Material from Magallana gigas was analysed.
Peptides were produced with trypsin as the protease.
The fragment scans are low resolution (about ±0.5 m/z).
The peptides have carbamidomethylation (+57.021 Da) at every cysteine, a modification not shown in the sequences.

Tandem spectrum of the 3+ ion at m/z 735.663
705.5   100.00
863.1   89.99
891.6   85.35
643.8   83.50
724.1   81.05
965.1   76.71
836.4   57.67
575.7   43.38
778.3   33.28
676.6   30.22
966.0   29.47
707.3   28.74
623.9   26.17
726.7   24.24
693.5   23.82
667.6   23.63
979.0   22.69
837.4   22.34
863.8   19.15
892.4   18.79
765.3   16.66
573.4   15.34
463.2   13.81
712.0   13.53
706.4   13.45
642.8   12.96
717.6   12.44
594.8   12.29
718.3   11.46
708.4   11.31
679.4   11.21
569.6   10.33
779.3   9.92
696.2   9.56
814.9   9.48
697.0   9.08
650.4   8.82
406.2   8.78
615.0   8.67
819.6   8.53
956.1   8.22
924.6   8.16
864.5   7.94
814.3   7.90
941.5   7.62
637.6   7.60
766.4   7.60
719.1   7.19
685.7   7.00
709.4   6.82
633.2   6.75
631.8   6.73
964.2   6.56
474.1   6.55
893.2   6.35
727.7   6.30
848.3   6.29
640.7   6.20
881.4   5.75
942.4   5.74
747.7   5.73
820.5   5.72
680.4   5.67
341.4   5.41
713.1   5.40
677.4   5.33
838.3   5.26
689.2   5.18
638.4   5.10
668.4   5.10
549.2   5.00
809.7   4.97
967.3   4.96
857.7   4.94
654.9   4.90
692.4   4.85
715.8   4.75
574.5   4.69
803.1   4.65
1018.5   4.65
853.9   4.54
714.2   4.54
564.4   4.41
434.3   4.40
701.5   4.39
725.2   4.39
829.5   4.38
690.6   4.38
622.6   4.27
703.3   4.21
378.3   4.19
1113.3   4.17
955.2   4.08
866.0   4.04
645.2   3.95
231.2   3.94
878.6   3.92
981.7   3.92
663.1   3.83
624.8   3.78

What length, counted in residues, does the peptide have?
20 residues long.

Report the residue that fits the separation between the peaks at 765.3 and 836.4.
A difference of 71.1 is observed; it matches alanine (A), residue mass 71.0.

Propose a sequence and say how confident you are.
EFFGPFAYTHTAADTDGTEK
Confidence: 99%
Alternatives: -

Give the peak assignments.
{"y4": 434.3, "y5": 549.2, "y6": 650.4, "y7": 765.3, "y8": 836.4, "y11^2": 573.4, "y12^2": 623.9, "y13^2": 705.5, "y16^2": 863.1, "y16^3": 575.7, "y17^2": 891.6, "y17^3": 594.8, "y18^2": 965.1, "y18^3": 643.8, "b14^2": 778.3, "b3-H2O": 406.2, "b4-H2O": 463.2, "b6-H2O": 707.3, "b8-H2O": 941.5, "b12-H2O^2": 676.6, "b13-H2O^2": 712.0, "b6-H2O iso1": 708.4, "y7 iso1": 766.4, "y8 iso1": 837.4, "b8-H2O iso1": 942.4}

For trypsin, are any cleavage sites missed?
No missed cleavages.

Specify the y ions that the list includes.
y4, y5, y6, y7, y8, y11, y12, y13, y16, y17 and y18.

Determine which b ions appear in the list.
b14.

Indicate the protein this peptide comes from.
GPR158/179 extracellular domain-containing protein (CGI_10027607, K1QLY8), residues 648 to 667; it is shared, with other genes numbering 4.